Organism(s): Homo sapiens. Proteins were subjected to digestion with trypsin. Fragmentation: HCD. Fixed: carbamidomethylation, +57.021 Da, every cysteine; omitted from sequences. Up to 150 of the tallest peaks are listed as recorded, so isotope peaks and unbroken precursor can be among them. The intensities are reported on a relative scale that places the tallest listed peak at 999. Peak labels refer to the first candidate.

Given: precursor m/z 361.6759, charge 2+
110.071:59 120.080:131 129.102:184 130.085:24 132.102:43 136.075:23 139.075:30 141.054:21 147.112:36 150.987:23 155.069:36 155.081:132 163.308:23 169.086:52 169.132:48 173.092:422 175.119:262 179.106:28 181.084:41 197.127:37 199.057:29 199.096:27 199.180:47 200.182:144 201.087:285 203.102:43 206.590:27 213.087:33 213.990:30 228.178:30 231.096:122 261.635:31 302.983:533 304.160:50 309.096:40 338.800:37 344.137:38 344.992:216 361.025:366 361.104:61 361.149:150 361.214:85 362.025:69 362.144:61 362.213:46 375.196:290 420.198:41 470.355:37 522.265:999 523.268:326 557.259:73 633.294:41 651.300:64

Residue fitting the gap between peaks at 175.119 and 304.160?
The observed gap, 129.041, agrees with the residue mass of glutamate (E), 129.043.

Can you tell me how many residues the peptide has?
A total of 6 residues.

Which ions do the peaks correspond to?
{"120.08": "Imm-F", "173.09": "a2+", "175.12": "y1+", "201.09": "b2+", "261.64": "y4++", "304.16": "y2+", "375.20": "y3+", "522.27": "y4+", "523.27": "y4+ isotope", "633.29": "y5-H2O+", "651.30": "y5+"}

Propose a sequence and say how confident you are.
AEFAER
Certainty: 98%

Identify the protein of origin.
Tropomyosin beta chain (TPM2, P07951), residues 239 to 244 (other genes whose proteins hold it: 3).

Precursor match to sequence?
Theory gives m/z 361.6770; the error is then -3.1 ppm.